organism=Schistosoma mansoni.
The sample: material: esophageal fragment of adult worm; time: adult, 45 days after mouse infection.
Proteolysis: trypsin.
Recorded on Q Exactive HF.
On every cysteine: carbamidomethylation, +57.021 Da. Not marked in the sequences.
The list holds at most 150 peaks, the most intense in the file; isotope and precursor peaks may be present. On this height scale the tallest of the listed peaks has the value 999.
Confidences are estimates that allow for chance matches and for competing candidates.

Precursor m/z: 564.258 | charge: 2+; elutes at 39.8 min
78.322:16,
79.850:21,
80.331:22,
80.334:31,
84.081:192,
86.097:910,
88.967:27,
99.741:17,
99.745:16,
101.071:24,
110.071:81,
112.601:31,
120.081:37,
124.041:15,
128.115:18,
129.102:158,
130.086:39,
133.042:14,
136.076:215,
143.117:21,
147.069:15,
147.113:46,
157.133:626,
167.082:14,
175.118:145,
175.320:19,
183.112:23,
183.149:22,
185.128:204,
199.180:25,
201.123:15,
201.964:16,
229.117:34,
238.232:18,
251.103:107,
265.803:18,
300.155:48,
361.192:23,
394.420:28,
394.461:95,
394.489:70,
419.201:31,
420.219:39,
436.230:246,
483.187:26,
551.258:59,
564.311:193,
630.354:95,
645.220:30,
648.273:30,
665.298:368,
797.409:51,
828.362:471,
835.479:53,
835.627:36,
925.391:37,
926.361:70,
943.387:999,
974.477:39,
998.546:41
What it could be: {"ALDYNDNFR": "99%"}
Modifications: none
Intensity explained: 70%
Cleavages seen: 6 of 8
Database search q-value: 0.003
Observed mass: 1126.501 Da
Residues whose order the peaks leave open: A1-L2, N7-F8
Fragment assignments: 86.097 L/I immonium; 120.081 F immonium; 136.076 Y immonium; 157.133 a2; 175.118 y1; 185.128 b2; 201.123 LD-CO internal; 229.117 LD internal; 300.155 b3; 419.201 y3-NH3; 436.230 y3; 551.258 y4; 648.273 y5-NH3; 665.298 y5; 828.362 y6; 926.361 y7-NH3; 943.387 y7